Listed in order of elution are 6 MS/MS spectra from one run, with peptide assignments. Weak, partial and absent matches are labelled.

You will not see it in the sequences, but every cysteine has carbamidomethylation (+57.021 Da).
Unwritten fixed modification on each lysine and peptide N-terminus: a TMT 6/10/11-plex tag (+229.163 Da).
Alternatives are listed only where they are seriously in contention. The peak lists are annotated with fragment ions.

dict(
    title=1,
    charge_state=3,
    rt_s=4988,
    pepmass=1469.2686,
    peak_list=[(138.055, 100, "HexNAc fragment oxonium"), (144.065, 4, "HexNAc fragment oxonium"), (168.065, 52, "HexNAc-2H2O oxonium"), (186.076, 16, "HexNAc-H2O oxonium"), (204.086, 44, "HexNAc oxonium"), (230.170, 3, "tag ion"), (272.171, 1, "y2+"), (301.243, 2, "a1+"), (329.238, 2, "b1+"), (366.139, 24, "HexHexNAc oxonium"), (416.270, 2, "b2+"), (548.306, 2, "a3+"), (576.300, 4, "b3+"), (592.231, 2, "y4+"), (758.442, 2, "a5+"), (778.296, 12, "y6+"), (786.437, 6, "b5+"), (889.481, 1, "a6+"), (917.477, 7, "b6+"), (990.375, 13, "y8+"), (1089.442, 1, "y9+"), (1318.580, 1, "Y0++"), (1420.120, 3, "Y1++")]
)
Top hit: VSCPIMPCSNATVPDGECCPR with an N-glycan of about 1769 Da, composition not settled, taking the precursor as the M+1 isotope peak
Chance of being right: 0.90

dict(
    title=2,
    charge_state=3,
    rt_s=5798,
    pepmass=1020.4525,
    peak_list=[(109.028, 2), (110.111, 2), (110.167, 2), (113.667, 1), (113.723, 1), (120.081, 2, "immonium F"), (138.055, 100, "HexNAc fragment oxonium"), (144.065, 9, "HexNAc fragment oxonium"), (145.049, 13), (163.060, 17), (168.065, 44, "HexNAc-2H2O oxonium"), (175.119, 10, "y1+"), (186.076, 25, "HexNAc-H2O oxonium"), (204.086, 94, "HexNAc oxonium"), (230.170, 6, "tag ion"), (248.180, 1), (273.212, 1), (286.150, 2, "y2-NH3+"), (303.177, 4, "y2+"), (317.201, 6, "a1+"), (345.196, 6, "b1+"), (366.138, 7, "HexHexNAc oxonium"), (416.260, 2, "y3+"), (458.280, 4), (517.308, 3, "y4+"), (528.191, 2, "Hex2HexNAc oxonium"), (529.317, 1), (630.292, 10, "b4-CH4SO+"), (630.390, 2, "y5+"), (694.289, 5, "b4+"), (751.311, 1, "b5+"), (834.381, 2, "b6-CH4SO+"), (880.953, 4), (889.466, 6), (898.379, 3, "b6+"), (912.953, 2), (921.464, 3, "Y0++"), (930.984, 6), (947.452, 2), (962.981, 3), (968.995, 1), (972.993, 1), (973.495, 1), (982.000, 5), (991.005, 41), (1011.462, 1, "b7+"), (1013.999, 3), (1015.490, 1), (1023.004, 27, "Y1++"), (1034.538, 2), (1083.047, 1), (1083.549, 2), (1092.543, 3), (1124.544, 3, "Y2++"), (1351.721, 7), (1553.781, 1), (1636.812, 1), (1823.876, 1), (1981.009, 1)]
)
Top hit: DM[Oxidation]SDGFISN[Glycan:HexNAc2Hex5]LTIQR via the M+1 peak
Chance of being right: 0.90
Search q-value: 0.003
Residues the ladder does not order: M2-D4, S8-N9

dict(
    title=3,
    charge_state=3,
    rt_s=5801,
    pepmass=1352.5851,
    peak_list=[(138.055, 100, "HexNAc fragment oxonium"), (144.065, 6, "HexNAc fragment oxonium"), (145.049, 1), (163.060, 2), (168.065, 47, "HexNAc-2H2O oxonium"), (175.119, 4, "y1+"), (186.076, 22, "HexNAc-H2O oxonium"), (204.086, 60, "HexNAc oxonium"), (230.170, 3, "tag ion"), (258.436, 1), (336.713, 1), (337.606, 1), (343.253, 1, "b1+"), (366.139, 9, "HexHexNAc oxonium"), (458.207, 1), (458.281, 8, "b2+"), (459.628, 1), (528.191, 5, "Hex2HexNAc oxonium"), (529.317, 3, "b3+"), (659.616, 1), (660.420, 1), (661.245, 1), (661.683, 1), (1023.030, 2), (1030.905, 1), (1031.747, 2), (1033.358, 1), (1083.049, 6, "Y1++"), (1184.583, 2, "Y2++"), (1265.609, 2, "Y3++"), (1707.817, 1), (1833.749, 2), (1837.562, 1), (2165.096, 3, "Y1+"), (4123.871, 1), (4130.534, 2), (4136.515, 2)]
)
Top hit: LDAPTNLQFVNETDR with an N-glycan of about 2093 Da, composition not settled, taking the precursor as the M+1 isotope peak
Chance of being right: 0.90

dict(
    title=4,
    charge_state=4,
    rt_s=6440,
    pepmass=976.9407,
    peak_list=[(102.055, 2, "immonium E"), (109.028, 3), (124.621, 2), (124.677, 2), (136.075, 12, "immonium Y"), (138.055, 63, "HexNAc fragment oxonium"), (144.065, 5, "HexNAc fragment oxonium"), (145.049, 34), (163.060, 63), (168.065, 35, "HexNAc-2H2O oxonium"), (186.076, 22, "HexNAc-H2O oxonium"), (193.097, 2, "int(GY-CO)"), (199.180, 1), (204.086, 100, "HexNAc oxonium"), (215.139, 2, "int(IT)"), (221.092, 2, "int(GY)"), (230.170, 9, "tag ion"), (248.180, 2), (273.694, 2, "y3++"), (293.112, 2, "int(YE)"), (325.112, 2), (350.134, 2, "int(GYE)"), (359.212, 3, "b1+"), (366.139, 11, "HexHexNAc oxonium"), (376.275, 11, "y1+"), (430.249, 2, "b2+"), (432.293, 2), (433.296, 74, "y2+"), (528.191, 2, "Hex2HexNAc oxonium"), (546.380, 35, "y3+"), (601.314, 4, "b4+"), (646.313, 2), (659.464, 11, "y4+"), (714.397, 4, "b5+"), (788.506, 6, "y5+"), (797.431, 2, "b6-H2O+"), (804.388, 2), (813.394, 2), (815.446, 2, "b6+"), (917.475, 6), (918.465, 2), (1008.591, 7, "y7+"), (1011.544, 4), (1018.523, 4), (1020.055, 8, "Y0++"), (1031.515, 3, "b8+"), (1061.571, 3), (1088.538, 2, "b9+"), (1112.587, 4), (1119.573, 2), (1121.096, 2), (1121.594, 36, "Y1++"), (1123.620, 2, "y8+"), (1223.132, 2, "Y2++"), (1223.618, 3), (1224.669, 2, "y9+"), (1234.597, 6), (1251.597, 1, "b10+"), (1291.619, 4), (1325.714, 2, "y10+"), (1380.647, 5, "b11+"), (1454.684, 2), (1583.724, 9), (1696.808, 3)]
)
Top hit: EAGN[Glycan:HexNAc2Hex9]ITTDGYEILGK via the M+1 peak
Chance of being right: 0.90
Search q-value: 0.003
Residues the ladder does not order: G3-N4

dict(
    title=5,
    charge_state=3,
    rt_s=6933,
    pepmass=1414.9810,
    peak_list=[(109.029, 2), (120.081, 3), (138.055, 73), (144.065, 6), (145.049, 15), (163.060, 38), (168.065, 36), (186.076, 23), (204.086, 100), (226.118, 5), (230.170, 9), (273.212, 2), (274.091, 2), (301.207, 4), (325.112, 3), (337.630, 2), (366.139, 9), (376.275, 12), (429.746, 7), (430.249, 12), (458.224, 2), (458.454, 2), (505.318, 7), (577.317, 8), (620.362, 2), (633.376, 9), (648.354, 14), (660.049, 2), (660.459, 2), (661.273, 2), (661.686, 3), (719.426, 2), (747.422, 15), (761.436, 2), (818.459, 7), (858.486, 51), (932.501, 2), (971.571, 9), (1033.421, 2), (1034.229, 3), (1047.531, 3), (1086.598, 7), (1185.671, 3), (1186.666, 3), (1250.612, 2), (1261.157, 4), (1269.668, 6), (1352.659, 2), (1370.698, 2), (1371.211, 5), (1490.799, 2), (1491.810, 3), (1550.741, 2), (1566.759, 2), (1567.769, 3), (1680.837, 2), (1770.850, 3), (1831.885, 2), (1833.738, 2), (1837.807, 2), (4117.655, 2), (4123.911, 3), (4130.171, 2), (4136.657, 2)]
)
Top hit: unassigned

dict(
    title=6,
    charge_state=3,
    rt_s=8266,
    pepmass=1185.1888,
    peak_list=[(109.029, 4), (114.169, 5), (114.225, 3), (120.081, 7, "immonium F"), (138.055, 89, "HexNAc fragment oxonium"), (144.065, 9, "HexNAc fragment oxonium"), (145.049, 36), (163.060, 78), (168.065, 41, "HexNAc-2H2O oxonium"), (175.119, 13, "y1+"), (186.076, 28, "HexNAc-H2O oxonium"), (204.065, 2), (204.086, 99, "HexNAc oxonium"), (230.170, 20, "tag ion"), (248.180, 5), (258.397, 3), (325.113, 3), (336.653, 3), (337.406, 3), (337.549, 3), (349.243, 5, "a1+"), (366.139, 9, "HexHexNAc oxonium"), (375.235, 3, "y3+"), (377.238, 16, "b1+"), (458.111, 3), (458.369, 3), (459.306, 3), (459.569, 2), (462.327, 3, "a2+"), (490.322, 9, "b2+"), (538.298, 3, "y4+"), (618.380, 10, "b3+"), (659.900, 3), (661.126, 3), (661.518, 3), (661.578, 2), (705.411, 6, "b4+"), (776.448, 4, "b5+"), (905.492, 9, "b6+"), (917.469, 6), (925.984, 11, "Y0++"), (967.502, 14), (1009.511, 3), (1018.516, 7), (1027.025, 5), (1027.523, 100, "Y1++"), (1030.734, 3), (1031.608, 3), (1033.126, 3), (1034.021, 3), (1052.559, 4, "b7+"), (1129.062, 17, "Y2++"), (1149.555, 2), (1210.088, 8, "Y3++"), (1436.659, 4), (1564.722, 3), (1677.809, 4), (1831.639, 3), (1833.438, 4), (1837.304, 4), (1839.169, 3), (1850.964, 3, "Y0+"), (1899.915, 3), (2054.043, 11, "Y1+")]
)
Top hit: FLQSAEFFN[Glycan:HexNAc2Hex8]YTVR
Chance of being right: 0.90
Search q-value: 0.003
Residues the ladder does not order: F8-N9, T11-V12

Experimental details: The sample derives from Mus musculus. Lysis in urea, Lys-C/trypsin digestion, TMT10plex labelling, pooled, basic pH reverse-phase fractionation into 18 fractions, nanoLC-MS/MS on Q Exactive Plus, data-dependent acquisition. Sample details: material: primary lung fibroblasts; tmt channels: control, hypoosmotic, hyperosmotic, low temperature, high temperature (duplicates) mixed in one run. Peptides were produced with trypsin as the protease. Fragmentation = HCD.